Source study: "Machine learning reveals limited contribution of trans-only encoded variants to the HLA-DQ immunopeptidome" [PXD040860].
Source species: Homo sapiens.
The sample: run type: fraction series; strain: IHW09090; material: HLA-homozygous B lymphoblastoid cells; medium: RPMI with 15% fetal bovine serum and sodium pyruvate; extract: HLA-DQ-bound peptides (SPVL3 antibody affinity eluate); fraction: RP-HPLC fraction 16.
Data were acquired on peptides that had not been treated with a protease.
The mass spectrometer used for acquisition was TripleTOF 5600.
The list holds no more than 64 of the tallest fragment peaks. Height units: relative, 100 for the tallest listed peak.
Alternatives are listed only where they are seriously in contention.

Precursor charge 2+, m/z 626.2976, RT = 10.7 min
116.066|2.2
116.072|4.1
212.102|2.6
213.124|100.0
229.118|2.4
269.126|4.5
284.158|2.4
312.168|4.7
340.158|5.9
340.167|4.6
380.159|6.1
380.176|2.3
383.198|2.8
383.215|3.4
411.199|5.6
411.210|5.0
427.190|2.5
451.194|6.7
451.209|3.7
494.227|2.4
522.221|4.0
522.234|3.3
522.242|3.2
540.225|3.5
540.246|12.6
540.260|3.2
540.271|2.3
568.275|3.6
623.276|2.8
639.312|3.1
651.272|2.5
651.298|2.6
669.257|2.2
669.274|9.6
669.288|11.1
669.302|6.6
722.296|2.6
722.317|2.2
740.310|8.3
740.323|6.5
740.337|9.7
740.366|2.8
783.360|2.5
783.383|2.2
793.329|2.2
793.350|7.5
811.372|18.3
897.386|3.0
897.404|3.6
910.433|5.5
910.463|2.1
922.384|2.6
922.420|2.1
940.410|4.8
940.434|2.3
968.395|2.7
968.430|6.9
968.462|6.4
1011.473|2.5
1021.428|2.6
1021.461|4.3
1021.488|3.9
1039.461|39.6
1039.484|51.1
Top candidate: VEPGGGAAEEAAPP
How sure: 99%
Theoretical neutral mass: 1250.5779 Da
Precursor mass error: +2.2 ppm
Share of listed intensity explained: 41%
From protein: Metal transporter CNNM3 (CNNM3, Q8NE01)
Taxon: Homo sapiens
Order not shown by the fragments: V1-E2, P3-G4, G5-A7
Fragment ions: 116.072 (y1), 212.102 (PGG internal), 213.124 (y2), 229.118 (b2), 269.126 (PGGG internal), 284.158 (y3), 383.198 (b4), 411.199 (PGGGAA internal), 568.275 (b7), 639.312 (b8), 897.386 (b10), 940.434 (a11), 968.430 (b11), 1011.473 (a12), 1021.461 (b12-H2O), 1039.461 (b12)